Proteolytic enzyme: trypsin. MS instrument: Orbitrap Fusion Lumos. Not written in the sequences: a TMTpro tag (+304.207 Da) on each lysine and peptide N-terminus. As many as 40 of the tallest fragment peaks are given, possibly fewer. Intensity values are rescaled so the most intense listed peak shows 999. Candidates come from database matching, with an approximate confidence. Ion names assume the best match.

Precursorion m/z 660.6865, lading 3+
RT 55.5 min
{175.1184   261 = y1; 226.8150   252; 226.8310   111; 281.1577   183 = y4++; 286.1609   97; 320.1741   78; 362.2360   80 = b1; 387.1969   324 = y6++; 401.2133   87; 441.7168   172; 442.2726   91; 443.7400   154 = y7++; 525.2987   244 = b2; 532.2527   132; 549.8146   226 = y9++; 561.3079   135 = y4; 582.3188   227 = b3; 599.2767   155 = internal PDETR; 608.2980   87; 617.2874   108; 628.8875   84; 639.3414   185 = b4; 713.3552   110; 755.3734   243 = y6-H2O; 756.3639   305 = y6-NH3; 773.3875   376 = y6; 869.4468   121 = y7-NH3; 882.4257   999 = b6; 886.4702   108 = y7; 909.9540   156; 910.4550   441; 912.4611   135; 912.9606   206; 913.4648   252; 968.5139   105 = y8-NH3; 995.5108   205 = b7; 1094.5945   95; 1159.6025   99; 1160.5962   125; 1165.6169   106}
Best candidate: GYGGQDIVLPDETRR [very high, 99%]
Molecular formula: C79[13C]7H139N23[15N]2O28 | Precursor error: -1.0 ppm | Bond coverage: 10 of 14 | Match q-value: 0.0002 | Residues whose order the peaks leave open: Q5-D6, P10-D11, E12-R14